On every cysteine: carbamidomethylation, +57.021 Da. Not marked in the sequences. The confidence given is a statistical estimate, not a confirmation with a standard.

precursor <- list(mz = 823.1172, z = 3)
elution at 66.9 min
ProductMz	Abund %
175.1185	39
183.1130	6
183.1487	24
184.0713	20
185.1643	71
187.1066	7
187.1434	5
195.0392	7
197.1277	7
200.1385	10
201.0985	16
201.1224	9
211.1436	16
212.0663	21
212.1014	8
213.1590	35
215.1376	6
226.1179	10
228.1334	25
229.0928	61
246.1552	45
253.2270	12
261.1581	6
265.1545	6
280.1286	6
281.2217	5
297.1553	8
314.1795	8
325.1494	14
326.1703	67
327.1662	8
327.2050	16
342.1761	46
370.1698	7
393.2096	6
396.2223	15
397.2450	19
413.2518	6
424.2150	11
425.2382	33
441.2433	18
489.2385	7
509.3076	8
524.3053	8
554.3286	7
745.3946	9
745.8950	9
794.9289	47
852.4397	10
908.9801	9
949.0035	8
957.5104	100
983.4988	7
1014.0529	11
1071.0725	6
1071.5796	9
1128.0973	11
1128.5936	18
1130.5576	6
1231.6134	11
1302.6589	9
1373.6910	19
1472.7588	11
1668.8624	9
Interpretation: VINNLPLDVVAATFNLQRNEAR
Confidence: confident
Modified residues: none
Monoisotopic mass: 2466.3343 Da
Explained intensity: 78%
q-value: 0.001
Residues whose order the peaks leave open: V1-I2, V10-R18, N19-E20
Fragment matches: 957.51 y17^2, 185.16 a2, 326.17 int(PLD), 229.09 int(NN), 794.93 y14^2, 342.18 int(INN), 246.16 y2, 175.12 y1, 213.16 b2, 425.24 int(PLDV), 228.13 int(IN), 183.15 int(LP-CO), 1373.69 y12-NH3, 441.24 b4, 1128.59 y20^2 isotope, 327.21 b3, 201.10 int(NN-CO), 211.14 int(LP), 1014.05 y18^2, 424.22 b4-NH3, 1231.61 y10-NH3, 1128.10 y20^2, 1472.76 y13-NH3, 852.44 y15^2, 200.14 int(IN-CO), 1302.66 y11-NH3, 745.90 y13^2 isotope, 1071.58 y19^2 isotope, 908.98 y16^2, 745.39 y13^2, 949.00 y17-NH3^2, 524.31 int(PLDVV), 489.24 y4, 554.33 b5, 983.50 y8-NH3, 413.25 a4, 1130.56 y9-NH3, 1071.07 y19^2

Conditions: Protease for the digest: trypsin. Which fragmentation method? HCD.